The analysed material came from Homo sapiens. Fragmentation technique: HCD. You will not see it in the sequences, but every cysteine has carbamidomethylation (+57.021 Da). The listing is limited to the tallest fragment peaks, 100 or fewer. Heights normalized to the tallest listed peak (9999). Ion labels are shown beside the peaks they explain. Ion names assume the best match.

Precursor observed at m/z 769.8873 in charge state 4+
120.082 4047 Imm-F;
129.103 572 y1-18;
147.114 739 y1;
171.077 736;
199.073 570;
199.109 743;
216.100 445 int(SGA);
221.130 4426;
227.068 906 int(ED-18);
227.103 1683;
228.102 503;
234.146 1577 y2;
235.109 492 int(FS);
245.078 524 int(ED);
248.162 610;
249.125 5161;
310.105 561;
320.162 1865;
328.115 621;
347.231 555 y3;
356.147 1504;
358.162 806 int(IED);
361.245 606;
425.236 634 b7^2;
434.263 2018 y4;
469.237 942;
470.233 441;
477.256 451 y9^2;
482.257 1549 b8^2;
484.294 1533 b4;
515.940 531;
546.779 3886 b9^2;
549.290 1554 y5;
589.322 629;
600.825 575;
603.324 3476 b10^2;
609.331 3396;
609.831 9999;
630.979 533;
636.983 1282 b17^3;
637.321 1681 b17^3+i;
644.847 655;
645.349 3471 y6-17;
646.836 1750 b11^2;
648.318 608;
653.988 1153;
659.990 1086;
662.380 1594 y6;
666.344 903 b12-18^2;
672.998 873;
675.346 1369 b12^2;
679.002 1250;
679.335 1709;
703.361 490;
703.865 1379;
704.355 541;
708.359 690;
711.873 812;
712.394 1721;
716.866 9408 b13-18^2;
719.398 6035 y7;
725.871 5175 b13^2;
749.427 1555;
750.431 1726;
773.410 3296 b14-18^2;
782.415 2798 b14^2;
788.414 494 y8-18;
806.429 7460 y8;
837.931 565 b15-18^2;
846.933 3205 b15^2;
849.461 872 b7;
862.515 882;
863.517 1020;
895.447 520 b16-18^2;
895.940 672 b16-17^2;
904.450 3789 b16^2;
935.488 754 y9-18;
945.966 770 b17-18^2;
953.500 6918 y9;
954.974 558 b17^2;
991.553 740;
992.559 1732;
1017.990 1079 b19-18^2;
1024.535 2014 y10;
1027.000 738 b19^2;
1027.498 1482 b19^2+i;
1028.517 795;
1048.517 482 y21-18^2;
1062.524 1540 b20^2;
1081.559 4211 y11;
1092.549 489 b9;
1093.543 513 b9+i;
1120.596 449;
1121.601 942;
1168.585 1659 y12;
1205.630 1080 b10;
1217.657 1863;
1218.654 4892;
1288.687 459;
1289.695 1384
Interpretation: RVLDLDHNEISGTIEDTSGAFSGLDSLSK [99%]
Mods: none; Formula: C130H210N36O50; Calculated mass: 3075.4997 Da; Precursor error: +6.6 ppm; Share of listed intensity explained: 61%; Bond coverage: 23 of 28